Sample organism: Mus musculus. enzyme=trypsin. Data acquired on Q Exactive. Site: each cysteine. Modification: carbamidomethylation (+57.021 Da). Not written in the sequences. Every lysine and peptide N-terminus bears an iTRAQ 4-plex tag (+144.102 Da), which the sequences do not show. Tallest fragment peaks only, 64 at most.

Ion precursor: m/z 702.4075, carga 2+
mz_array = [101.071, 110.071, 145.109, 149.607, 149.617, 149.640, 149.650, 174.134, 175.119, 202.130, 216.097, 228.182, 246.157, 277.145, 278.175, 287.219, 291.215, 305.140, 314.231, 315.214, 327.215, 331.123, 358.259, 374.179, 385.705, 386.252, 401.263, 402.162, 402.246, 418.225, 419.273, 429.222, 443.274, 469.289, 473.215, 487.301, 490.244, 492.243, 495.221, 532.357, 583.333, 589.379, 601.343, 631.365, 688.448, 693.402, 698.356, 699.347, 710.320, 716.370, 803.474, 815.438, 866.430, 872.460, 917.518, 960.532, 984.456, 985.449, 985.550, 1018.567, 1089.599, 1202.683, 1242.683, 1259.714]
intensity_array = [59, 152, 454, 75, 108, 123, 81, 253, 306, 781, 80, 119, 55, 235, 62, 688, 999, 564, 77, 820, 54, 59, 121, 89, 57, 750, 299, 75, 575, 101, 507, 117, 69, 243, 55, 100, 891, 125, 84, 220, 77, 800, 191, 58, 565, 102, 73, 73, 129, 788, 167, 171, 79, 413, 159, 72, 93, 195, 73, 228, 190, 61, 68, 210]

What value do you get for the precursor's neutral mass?
It comes to 1402.800 Da, via (m/z − 1.00728) × 2.

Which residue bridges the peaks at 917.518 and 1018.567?
Observed difference: 101.049. Matching residue: threonine (T). Residue mass: 101.048.

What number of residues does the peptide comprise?
A total of 11 residues.

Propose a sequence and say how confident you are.
GIATNDVGIQK (confident, 99%)

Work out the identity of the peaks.
ion	m/z
y1	291.215
b2	315.214
y4	589.379
b6	716.370
b1	202.130
b3	386.252
a2	287.219
y5	688.448
y2	419.273
cleaved tag	145.109
b8	872.460
y2-H2O	401.263
a1	174.134
b4-H2O	469.289
y8	1018.567
y3	532.357
b5	601.343
y9	1089.599
b7	815.438
y6	803.474
y7	917.518
a3	358.259
parent-H2O(2+)	693.402
b4	487.301
int TN	216.097
b5-H2O	583.333
int ATND	402.162
b6-H2O	698.356
b6-NH3	699.347
b9	985.550
y10	1202.683
Q immonium	101.071
int TND	331.123

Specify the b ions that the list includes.
b1, b2, b3, b4, b5, b6, b7, b8 and b9.

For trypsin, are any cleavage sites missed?
Missed sites: 0.

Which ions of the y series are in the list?
y1, y2, y3, y4, y5, y6, y7, y8, y9 and y10.

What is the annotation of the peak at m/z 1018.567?
m/z 1018.567, ion y8, the last 8 residues (TNDVGIQK), charge 1+.